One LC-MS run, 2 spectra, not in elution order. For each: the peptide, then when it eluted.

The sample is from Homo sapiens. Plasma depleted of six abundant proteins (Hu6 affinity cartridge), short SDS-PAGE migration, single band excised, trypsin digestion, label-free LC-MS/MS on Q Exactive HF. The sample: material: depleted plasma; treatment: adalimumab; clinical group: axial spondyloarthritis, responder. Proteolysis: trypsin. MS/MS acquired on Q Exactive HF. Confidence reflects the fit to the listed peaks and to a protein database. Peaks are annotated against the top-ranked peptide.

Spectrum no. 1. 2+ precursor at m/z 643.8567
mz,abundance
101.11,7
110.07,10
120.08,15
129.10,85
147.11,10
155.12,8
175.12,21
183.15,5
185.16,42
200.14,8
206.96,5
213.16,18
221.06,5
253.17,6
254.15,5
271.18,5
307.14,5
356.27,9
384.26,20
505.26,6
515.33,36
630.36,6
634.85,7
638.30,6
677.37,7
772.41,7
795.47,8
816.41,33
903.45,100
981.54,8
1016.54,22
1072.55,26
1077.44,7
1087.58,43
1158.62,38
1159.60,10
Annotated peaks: 175.12 = y1 +R, 515.33 = y5, 630.36 = y6 +N(deam), 816.41 = y8 +GE, 903.45 = y9 +S, 1016.54 = y10 +I, 1087.58 = y11 +A, 1158.62 = y12 +A, 200.14 = b2 +KA, 271.18 = b3 +A, 384.26 = b4 +I, 253.17 = b3-H2O, 254.15 = b3-NH3, 101.11 = a1, 356.27 = a4, 634.85 = p-H2O^2, 185.16 = int. LV-CO, 213.16 = int. LV
Potential peptides:
* KAAISGEN(deam)AGLVR (prob. 99%)
Elution time: 25.6 minutes

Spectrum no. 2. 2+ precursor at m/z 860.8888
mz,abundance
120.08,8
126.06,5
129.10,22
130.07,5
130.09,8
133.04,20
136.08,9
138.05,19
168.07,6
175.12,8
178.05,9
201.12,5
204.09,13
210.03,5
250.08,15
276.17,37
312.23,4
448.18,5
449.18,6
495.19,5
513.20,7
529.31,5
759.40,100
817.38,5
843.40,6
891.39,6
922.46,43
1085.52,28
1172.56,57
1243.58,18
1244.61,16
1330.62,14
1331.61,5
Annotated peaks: 175.12 = y1 +R, 276.17 = y2 +T, 759.40 = y7, 922.46 = y8 +Y, 1085.52 = y9 +Y, 1172.56 = y10 +S, 1243.58 = y11 +A, 1330.62 = y12 +S, 817.38 = y15^2 +STD, 136.08 = imm Y
Potential peptides:
* SSTDSASYYPLTGDTR (prob. 99%)
Elution time: 47.4 minutes